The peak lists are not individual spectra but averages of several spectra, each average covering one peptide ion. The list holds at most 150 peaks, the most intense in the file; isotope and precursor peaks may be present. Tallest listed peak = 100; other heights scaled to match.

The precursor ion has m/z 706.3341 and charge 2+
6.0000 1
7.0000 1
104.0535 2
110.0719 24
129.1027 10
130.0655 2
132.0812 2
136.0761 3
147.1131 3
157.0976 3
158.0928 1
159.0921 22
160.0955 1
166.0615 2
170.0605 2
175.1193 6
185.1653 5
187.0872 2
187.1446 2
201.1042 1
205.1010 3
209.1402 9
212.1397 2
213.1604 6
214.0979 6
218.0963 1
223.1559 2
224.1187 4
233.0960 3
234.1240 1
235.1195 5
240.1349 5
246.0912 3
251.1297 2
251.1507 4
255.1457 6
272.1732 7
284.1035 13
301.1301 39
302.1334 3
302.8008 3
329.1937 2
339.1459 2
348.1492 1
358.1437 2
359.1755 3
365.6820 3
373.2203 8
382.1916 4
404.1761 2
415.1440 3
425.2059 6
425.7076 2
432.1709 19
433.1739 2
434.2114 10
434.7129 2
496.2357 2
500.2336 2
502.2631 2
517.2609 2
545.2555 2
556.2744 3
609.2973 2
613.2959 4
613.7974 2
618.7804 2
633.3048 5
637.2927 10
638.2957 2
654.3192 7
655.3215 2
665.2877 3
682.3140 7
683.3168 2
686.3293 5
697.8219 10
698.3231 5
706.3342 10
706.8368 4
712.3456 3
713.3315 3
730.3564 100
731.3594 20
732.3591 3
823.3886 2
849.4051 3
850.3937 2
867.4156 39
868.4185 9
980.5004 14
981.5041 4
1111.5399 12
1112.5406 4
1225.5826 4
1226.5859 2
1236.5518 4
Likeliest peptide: WNMLHPMETPR, probability 0.99
Monoisotopic mass: 1410.6537 Da
Order not shown by the fragments: none
Annotated peaks: y1 (175.1193), y2 (272.1732), y3 (373.2203), y4 (502.2631), y5 (633.3048), y6 (730.3564), y6++ (365.6820), y7 (867.4156), y7++ (434.2114), y8 (980.5004), y9 (1111.5399), y9++ (556.2744), y10 (1225.5826), y10++ (613.2959), b2 (301.1301), b3 (432.1709), b4 (545.2555), b5 (682.3140), y1-NH3 (158.0928), y2-NH3 (255.1457), y6-H2O (712.3456), y6-NH3 (713.3315), y7-H2O (849.4051), y7-NH3 (850.3937), y7-H2O++ (425.2059), b2-NH3 (284.1035), b3-NH3 (415.1440), b5-NH3 (665.2877), a3 (404.1761), a4 (517.2609), a5 (654.3192), parent-NH3++ (697.8219), parent++ (706.3342), internal-NM-CO (218.0963), internal-LH-CO (223.1559), internal-HP (235.1195), internal-NM (246.0912), internal-LH (251.1507), internal-PME (358.1437), internal-NML (359.1755), internal-MLH (382.1916), internal-NMLH (496.2357), immonium M (104.0535), immonium H (110.0719), immonium W (159.0921), immonium W isotope (160.0955), b2 isotope (302.1334), y7-H2O++ isotope (425.7076), b3 isotope (433.1739), y7++ isotope (434.7129), y10++ isotope (613.7974), a5 isotope (655.3215), b5 isotope (683.3168), parent-NH3++ isotope (698.3231), parent++ isotope (706.8368), y6 isotope (731.3594), y6 2nd isotope (732.3591), y7 isotope (868.4185), y8 isotope (981.5041), y9 isotope (1112.5406), y10 isotope (1226.5859)

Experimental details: The sample analysed here came from Escherichia coli. The data were collected using HCD fragmentation.